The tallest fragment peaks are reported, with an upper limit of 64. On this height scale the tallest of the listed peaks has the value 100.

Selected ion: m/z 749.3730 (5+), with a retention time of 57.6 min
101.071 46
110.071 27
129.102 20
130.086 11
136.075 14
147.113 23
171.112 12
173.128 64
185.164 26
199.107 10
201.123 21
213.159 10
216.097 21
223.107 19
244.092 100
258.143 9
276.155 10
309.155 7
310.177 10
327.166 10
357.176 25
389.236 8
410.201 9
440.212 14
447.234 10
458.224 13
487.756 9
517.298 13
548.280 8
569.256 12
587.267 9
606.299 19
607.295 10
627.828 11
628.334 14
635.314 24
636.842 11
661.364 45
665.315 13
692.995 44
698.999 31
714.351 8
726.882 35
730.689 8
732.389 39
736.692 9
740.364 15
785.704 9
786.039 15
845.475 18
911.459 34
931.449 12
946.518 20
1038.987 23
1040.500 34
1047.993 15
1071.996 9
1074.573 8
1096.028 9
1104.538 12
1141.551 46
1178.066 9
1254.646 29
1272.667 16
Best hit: VISHAISEHVEDAGVHSGDATLMLPTQTISQGAIEK at M+1
How sure: probable
Explained intensity: 39% | Species: Homo sapiens | Measured neutral mass: 3741.829 Da (M+1 peak)
Fragment ions: y1 +K (147.113), y2 +E (276.155), y3 +I (389.236), y5 +GA (517.298), y7 +SQ (732.389), y8 +I (845.475), y9 +T (946.518), y10 +Q (1074.573), y12 +PT (1272.667), y12 2+ (636.842), b2 +VI (213.159), b9 2+ (487.756), y1-H2O (129.102), y1-NH3 (130.086), y2-H2O (258.143), y6-NH3 (628.334), b14-H2O 2+ (714.351), b21-H2O 2+ (1047.993), b22-H2O 2+ (1104.538), a2 (185.164), int(DAG) (244.092), int(PTQ-H2O) (309.155), int(PTQ) (327.166), Q immonium (101.071), H immonium (110.071)

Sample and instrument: This sample is of Homo sapiens origin. The protease used was trypsin. Fragmentation was carried out by HCD.